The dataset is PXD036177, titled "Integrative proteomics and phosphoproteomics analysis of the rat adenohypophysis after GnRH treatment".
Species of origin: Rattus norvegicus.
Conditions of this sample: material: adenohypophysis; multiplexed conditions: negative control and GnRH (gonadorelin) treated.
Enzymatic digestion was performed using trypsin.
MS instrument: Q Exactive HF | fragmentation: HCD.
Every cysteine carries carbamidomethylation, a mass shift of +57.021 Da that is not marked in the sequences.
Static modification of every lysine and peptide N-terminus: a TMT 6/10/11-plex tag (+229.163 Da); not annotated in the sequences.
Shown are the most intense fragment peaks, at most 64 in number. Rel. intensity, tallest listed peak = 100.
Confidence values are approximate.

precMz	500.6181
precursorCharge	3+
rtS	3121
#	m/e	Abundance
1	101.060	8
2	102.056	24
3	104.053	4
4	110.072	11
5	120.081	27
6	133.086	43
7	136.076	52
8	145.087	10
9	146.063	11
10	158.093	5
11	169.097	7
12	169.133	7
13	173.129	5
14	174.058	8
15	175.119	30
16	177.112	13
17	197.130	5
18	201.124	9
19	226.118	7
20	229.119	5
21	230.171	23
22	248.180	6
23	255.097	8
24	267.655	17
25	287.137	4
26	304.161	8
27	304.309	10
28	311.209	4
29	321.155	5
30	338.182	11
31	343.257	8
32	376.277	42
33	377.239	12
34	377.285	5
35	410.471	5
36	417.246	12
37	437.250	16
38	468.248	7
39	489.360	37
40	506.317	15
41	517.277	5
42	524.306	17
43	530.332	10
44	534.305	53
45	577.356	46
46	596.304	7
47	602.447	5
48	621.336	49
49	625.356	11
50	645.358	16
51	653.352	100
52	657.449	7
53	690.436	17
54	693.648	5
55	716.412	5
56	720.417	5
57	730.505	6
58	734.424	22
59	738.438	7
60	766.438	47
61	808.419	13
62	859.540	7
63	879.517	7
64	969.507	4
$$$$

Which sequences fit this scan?
FFEILSPVYR
Posterior probability: 0.90

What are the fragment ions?
102.056,imm(E)
120.081,imm(F)
136.076,imm(Y)
158.093,y1-NH3
169.133,internal-PV-CO
173.129,internal-LS-CO
175.119,y1
197.130,internal-PV
201.124,internal-LS
230.171,tag ion
267.655,y4++
321.155,y2-NH3
338.182,y2
377.239,b1
437.250,y3
517.277,y4-NH3
524.306,b2
534.305,y4
621.336,y5
625.356,a3
653.352,b3
716.412,y6-H2O
734.424,y6
738.438,a4
766.438,b4
879.517,b5

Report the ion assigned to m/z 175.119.
The peak at m/z 175.119 is the ion y1, which here means the last residue (R), charge 1+.